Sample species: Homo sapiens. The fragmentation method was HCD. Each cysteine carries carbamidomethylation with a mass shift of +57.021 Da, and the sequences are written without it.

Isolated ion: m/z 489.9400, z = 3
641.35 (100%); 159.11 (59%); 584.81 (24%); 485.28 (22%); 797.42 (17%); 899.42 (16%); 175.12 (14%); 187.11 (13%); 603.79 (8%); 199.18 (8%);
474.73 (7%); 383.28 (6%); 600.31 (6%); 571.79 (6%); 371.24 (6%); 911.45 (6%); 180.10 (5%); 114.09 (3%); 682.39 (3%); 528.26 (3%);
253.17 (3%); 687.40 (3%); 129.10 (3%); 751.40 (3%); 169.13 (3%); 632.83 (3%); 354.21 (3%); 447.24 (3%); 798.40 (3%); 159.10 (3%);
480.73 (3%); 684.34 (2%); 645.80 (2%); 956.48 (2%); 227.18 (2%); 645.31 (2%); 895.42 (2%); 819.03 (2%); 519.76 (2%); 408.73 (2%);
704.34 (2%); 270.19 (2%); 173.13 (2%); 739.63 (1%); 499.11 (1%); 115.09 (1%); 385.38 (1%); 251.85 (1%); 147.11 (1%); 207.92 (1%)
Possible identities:
1. SVILRPSDDNPVR | 90%
Modified residues: none; Elemental formula: C62H106N20O21; Explained intensity: 73%; Bonds covered: 8 of 12; From protein: DNA-directed RNA polymerase III subunit RPC1 (POLR3A, O14802); Protein positions: 602-614; Species: Homo sapiens
Matched peaks: [(159.11, "a2"), (175.12, "y1"), (187.11, "b2"), (199.18, "IL-CO internal"), (227.18, "IL internal"), (270.19, "LR internal"), (354.21, "y3-NH3"), (371.24, "y3"), (383.28, "ILR internal"), (485.28, "y4"), (519.76, "y9-NH3++"), (528.26, "y9++"), (584.81, "y10++"), (600.31, "y5"), (632.83, "y11-NH3++"), (641.35, "y11++"), (899.42, "y8")]